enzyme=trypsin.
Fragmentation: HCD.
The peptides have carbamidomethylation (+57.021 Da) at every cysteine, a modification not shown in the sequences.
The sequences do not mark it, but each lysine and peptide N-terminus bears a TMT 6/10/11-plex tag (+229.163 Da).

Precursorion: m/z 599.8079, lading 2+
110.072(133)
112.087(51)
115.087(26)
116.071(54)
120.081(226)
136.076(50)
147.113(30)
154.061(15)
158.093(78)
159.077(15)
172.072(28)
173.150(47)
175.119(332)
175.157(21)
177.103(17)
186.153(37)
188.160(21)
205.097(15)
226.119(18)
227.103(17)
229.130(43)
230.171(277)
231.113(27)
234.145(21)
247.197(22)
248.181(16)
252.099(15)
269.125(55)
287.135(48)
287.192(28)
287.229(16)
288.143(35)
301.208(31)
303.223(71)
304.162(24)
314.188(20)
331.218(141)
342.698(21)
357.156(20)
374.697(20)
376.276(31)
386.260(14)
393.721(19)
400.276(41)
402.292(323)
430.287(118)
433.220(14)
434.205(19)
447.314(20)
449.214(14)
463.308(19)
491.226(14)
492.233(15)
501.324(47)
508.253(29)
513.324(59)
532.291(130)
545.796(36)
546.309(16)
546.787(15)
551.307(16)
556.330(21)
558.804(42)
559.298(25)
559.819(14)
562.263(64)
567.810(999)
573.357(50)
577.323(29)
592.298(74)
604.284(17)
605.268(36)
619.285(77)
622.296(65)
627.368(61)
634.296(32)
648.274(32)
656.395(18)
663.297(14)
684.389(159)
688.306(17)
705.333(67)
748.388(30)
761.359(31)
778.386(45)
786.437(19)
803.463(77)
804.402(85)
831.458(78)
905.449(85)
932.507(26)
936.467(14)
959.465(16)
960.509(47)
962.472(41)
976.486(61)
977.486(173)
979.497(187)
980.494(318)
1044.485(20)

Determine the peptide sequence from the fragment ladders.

Precursor record: m/z 599.8079 | charge 2+ | neutral mass 1197.601 Da.

From the C-terminus, the y series, with water plus one proton (19.018) as its origin:
y1 175.119: +156.101 = R
y2 304.162: +129.043 = E
y4 508.253: +204.091 = a gap that could be F + G
y5 622.296: +114.043 = N
End of the y ladder to MH+: 576.31 = an open gap

b series, N-terminal end first, starting from the mass of a proton (1.007):
b1 331.218: +330.211 = T with the terminal +229.16
b2 430.287: +99.069 = V
b3 577.323: +147.036 = M(+15.99)
b5 748.388: +171.065 = a gap that could be G + N
What remains between the final b ion and the whole peptide (MH+, less water)? 432.21 = an open gap

Across the two ladders, b 748.388 to the complement of y 508.253: 57.03 = G
Across the two ladders, b 748.388 to the complement of y 304.162: 147.07 = F

This spectrum was matched to TVM(+15.99)NGFER, which has a computed mass of 1197.601 Da.

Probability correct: 0.99
Marked peaks: 567.81: p-CH4SO^2; 175.12: y1; 402.29: a2; 230.17: intact tag; 120.08: imm F; 684.39: b5-CH4SO; 331.22: b1; 430.29: b2; 804.40: y7-CH4SO; 831.46: b6-CH4SO; 158.09: y1-NH3; 303.22: a1; 705.33: y6-CH4SO; 622.30: y5; 627.37: b4-CH4SO; 513.32: b3-CH4SO; 112.09: imm R-NH3; 287.14: y2-NH3; 605.27: y5-NH3; 748.39: b5; 508.25: y4; 577.32: b3; 304.16: y2; 434.21: y3-NH3; 604.28: y5-H2O; 433.22: y3-H2O; 491.23: y4-NH3